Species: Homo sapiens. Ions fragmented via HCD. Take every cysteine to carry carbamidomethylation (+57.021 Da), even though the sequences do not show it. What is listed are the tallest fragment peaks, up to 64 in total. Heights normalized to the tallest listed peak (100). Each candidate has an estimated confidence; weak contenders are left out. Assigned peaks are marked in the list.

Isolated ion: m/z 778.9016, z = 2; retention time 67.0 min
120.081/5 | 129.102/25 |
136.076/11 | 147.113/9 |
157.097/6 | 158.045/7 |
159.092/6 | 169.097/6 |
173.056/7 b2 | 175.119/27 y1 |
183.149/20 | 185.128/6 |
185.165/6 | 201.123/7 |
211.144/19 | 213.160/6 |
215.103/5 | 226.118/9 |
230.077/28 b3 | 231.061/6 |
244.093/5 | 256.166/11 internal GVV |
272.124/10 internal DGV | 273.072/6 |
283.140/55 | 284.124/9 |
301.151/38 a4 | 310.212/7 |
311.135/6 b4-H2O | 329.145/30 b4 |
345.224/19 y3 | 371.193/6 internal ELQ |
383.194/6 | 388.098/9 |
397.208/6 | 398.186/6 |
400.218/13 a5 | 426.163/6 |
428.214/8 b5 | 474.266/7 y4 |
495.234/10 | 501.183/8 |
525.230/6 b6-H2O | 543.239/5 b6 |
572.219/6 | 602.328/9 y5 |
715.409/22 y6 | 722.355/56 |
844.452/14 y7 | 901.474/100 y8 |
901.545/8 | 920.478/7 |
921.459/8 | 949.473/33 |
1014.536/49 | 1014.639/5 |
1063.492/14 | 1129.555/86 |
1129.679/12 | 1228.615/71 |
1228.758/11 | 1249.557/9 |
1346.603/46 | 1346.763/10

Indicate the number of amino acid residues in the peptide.
It has 15 residues.

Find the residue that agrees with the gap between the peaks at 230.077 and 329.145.
The residue mass of valine (V) is 99.068, which matches the gap of 99.068.

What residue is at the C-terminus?
Arginine (R).

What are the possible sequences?
GDGVVDIGELQEGLR
Confidence: 99%
Other possibilities: nothing close

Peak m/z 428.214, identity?
m/z 428.214 = b5; the first 5 residues (GDGVV), charge 1+.

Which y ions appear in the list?
y1, y3, y4, y5, y6, y7 and y8.